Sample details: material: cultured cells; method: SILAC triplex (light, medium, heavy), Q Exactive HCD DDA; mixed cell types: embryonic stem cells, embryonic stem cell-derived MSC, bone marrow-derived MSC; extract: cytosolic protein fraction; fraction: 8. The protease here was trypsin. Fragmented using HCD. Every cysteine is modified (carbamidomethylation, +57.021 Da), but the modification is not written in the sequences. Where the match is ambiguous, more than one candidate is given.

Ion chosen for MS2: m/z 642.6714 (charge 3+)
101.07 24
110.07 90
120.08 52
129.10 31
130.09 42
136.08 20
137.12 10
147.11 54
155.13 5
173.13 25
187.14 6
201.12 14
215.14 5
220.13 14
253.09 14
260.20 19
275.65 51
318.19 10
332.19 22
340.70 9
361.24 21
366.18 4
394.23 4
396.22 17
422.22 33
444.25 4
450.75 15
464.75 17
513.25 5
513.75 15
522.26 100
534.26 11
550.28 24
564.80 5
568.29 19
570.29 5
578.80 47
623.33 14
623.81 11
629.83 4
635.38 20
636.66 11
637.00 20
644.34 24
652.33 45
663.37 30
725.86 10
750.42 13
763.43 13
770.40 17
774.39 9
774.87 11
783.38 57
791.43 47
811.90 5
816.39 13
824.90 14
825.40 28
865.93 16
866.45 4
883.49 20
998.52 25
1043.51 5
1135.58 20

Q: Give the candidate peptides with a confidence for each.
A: RAGHQLQHDLFFDTLK (prob. 99%)

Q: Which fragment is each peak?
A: 101.07 Q immonium, 110.07 H immonium, 120.08 F immonium, 129.10 y(1)-H2O, 130.09 y(1)-NH3, 147.11 y(1), 187.14 internal-TL-CO, 215.14 internal-TL, 253.09 internal-HD, 260.20 y(2), 275.65 b(5)^2, 332.19 b(6)^2, 361.24 y(3), 366.18 internal-HDL, 396.22 b(7)^2, 422.22 b(4), 464.75 b(8)^2, 513.25 b(9)-H2O^2, 513.75 b(9)-NH3^2, 522.26 b(9)^2, 550.28 b(5), 568.29 y(9)^2, 570.29 b(10)-NH3^2, 578.80 b(10)^2, 623.33 y(5), 623.81 y(10)-NH3^2, 636.66 p-H2O^3, 637.00 p-NH3^3, 652.33 b(11)^2, 663.37 b(6), 725.86 b(12)^2, 763.43 a(7), 770.40 y(6), 774.39 b(7)-NH3, 774.87 b(13)-NH3^2, 783.38 b(13)^2, 791.43 b(7), 824.90 b(14)-H2O^2, 825.40 b(14)-NH3^2, 883.49 y(7), 998.52 y(8), 1043.51 b(9), 1135.58 y(9)

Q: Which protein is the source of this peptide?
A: Glycine dehydrogenase (decarboxylating), mitochondrial (GLDC, P23378), residues 424 to 439.